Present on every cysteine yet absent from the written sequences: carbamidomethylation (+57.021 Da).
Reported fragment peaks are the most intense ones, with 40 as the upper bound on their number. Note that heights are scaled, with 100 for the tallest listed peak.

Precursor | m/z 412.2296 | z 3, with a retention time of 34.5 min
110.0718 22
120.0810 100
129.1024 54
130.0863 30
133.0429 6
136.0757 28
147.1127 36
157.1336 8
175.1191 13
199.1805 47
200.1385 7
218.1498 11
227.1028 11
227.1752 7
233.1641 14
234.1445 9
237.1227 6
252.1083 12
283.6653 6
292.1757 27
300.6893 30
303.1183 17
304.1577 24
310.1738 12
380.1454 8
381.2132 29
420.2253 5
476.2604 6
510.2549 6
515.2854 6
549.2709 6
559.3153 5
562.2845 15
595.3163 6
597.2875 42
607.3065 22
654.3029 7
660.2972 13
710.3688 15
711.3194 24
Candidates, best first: {"KKEEIPEFSK": 0.90}
Mods: none
Cleavages seen: 7 of 9
Species: Mus musculus
Peak annotations: 120.0810 (immonium F), 129.1024 (b2++), 130.0863 (y1-NH3), 147.1127 (y1), 227.1028 (PE internal), 234.1445 (y2), 304.1577 (y5++), 381.2132 (y3), 510.2549 (y4), 515.2854 (b4), 607.3065 (y5)

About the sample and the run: The sample was prepared from Mus musculus. Sample conditions: strain: E14 mouse embryonic stem cells; material: cell lysate; genotype: stable expression of human PADI4; extract: cyclic peptide pull-down. Proteolytic enzyme: trypsin. Instrument: Q Exactive (fragmentation by HCD).